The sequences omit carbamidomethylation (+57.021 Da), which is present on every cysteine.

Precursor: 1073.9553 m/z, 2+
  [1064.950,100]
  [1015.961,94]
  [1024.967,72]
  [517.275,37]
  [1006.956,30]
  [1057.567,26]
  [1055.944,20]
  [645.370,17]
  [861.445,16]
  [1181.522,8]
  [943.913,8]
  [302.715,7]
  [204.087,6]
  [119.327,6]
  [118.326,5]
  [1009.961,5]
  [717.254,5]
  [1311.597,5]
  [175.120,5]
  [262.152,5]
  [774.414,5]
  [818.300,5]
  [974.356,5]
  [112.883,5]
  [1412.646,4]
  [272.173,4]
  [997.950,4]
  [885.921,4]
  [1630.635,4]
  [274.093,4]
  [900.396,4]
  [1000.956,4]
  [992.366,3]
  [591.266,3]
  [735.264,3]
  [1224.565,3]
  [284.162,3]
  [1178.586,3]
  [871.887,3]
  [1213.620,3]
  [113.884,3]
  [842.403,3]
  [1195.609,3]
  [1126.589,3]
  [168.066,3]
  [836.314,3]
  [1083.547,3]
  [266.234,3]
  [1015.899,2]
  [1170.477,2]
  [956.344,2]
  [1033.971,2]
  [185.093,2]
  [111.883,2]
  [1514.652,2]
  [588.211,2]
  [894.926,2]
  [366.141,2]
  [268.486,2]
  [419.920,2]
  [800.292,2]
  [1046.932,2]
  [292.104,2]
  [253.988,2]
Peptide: EMSGSNETSS(+79.97)PVSEKPSASR
Assignment confidence: secure, 98%
Runners-up: none found
Modifications: phosphorylation on S10
Chemical formula: C81H136N25O39PS
Bond coverage: 13 of 19
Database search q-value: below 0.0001
Taxon: Homo sapiens
Measured neutral mass: 2145.896 Da
Residues the ladder does not order: E1-M2, S5-E7, P11-V12, P16-A18
Marked peaks:
  [1064.950,100] prec-H2O^2+
  [1015.961,94] unassigned
  [1024.967,72] prec-H3PO4^2+
  [517.275,37] y5
  [1006.956,30] unassigned
  [1057.567,26] y10
  [1055.944,20] unassigned
  [645.370,17] y6
  [861.445,16] y8
  [1181.522,8] unassigned
  [943.913,8] y18^2+
  [302.715,7] unassigned
  [204.087,6] unassigned
  [119.327,6] unassigned
  [118.326,5] unassigned
  [1009.961,5] unassigned
  [717.254,5] b7-H2O
  [1311.597,5] y12
  [175.120,5] y1
  [262.152,5] y2
  [774.414,5] y7
  [818.300,5] b8-H2O
  [974.356,5] unassigned
  [112.883,5] unassigned
  [1412.646,4] y13
  [272.173,4] unassigned
  [997.950,4] unassigned
  [885.921,4] unassigned
  [1630.635,4] b15
  [274.093,4] unassigned
  [900.396,4] y17^2+
  [1000.956,4] unassigned
  [992.366,3] b10-H3PO4
  [591.266,3] unassigned
  [735.264,3] b7
  [1224.565,3] y11
  [284.162,3] int. PVS
  [1178.586,3] unassigned
  [871.887,3] y16^2+
  [1213.620,3] y12-H3PO4
  [113.884,3] unassigned
  [842.403,3] unassigned
  [1195.609,3] unassigned
  [1126.589,3] y11-H3PO4
  [168.066,3] unassigned
  [836.314,3] b8
  [1083.547,3] unassigned
  [266.234,3] unassigned
  [1015.899,2] unassigned
  [1170.477,2] unassigned
  [956.344,2] unassigned
  [1033.971,2] unassigned
  [185.093,2] int. PS
  [111.883,2] unassigned
  [1514.652,2] unassigned
  [588.211,2] b6-H2O
  [894.926,2] y18-H3PO4^2+
  [366.141,2] unassigned
  [268.486,2] unassigned
  [419.920,2] unassigned
  [800.292,2] unassigned
  [1046.932,2] unassigned
  [292.104,2] unassigned
  [253.988,2] unassigned

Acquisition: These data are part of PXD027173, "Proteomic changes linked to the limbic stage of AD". Material from Homo sapiens was analysed. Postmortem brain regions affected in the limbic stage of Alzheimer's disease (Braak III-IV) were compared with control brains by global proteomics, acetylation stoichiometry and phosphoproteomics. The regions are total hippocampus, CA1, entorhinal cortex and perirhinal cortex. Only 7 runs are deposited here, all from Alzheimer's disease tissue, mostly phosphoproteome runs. Cryostat sections lysed in SDS/DTT, alkylated, ethanol precipitated; lysines chemically acetylated with NAS-d3 for global/acetylome, or Fe(III)-IMAC phosphopeptide enrichment; tryptic digestion; nanoLC C18 on Q Exactive HF-X, top20 or top15 DDA. Experimental condition: material: brain tissue, perirhinal cortex; clinical group: Alzheimer's disease (Braak stage III-IV); extract: Fe(III)-IMAC phosphopeptide enrichment. The enzyme used for digestion was trypsin. The data were collected using HCD fragmentation.